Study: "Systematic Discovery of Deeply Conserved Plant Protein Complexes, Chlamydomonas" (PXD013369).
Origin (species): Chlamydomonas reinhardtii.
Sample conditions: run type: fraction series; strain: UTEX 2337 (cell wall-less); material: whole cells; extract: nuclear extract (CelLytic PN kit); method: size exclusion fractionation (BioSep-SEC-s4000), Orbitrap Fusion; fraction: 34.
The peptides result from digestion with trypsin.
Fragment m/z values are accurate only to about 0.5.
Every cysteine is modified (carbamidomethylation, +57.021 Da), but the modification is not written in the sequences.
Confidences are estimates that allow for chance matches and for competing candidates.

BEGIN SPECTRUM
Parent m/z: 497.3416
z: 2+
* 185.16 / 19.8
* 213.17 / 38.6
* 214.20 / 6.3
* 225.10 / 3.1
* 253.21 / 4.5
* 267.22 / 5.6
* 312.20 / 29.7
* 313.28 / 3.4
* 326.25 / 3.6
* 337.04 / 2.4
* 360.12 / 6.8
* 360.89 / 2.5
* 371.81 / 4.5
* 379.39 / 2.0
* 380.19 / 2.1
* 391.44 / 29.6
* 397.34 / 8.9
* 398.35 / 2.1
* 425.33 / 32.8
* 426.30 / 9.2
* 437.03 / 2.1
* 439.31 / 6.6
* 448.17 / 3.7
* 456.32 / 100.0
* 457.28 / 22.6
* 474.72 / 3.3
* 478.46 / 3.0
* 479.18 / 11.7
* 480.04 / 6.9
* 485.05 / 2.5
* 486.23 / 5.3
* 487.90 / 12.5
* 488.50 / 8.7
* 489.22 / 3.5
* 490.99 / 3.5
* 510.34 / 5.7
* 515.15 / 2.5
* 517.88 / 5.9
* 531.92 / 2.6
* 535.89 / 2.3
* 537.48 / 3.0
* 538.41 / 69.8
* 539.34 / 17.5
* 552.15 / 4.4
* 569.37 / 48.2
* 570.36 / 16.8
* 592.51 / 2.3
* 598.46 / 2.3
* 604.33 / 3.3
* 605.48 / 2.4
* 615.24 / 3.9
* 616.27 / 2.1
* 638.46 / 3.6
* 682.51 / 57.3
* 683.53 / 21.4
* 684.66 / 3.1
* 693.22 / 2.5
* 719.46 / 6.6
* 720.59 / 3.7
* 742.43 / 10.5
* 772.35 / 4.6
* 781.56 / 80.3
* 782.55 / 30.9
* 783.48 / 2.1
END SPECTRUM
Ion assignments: 185.16 [a2], 213.17 [b2], 312.20 [b3], 391.44 [y7++], 397.34 [a4], 425.33 [b4], 426.30 [b4 13C], 439.31 [y4-NH3], 456.32 [y4], 457.28 [y4 13C], 488.50 [precursor-H2O++], 538.41 [b5], 539.34 [b5 13C], 569.37 [y5], 570.36 [y5 13C], 682.51 [y6], 683.53 [y6 13C], 781.56 [y7], 782.55 [y7 13C]
Proposed peptide: VLVLLPLAR
Reliability: 0.99
PTMs: none; Molecular formula: C48H88N12O10; Cleavages seen: 4 of 8; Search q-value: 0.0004; Residues whose order the peaks leave open: V1-L2, P6-R9